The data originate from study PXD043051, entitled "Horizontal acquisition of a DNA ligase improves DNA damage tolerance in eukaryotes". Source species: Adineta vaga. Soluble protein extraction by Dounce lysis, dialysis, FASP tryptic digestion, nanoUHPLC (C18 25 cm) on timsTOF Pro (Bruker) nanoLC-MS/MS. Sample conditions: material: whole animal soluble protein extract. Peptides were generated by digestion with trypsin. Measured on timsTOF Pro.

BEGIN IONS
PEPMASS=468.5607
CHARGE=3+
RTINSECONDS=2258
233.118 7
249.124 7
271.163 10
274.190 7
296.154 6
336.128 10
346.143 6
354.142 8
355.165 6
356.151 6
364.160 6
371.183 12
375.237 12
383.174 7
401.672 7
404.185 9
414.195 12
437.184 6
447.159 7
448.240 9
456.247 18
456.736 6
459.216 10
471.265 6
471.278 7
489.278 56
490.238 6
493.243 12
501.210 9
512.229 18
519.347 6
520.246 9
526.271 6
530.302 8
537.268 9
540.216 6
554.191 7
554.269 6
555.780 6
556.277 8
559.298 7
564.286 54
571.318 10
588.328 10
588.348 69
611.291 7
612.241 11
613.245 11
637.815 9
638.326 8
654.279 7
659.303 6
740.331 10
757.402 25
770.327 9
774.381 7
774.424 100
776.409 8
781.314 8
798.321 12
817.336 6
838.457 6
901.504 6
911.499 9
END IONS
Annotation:
- 274.190: y2
- 375.237: y3
- 489.278: y4
- 588.348: y5
- 774.424: y6
- 911.499: y7
- 456.247: y7 2+
- 564.286: y9 2+
- 637.815: y10 2+
- 471.265: y4-H2O
- 571.318: y5-NH3
- 757.402: y6-NH3
- 555.780: y9-NH3 2+
- 346.143: b3-H2O
- 612.241: b5-H2O
- 798.321: b6-H2O
- 249.124: a2
- 354.142: int SEH
- 501.210: int FSEH
- 556.277: y9-NH3 2+ isotope
Top candidate: EFSEHWVNTVR, probability 0.99
Mods: none
Molecular formula: C63H90N18O19
Theoretical neutral mass: 1402.6630 Da
Precursor mass error: -1.9 ppm
Explained intensity: 56%
Backbone bonds with an ion: 8 of 10
Order not fixed by the main ion series: S3-E4, V10-R11